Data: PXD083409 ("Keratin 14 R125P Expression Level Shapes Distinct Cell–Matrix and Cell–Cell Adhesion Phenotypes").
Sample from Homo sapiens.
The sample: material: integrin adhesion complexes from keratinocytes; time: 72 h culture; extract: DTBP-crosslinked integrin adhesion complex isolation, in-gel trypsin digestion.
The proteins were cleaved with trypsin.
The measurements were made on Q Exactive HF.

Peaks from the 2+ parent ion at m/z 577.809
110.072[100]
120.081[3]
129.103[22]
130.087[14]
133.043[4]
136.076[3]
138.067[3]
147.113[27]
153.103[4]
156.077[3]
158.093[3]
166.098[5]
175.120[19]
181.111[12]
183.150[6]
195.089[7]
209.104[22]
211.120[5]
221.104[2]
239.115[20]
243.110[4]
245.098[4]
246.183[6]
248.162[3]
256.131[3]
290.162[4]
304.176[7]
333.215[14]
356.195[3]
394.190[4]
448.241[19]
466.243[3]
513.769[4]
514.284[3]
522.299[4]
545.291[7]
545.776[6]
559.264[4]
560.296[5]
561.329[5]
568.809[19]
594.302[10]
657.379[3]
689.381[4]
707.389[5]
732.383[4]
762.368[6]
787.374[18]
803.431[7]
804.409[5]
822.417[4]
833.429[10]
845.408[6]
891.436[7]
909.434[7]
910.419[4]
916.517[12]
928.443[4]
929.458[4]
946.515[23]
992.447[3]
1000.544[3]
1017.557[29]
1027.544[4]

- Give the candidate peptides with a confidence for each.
  #1 HALTSLGYHR (90%)

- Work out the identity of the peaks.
  175.120 y1 | 732.383 y6 | 833.429 y7 | 946.515 y8 | 1017.557 y9 | 209.104 b2 | 158.093 y1-NH3 | 304.176 b3-H2O | 181.111 a2 | 568.809 p-H2O 2+ | 110.072 imm. H | 136.076 imm. Y
Apparently also in the isolation window: HTLNQIDSVK (2+, m/z 577.81): 147.113 y1 | 239.115 b2 | 246.183 y2 | 333.215 y3 | 448.241 y4 | 466.243 b4 | 561.329 y5 | 594.302 b5 | 689.381 y6 | 707.389 b6 | 803.431 y7 | 822.417 b7 | 916.517 y8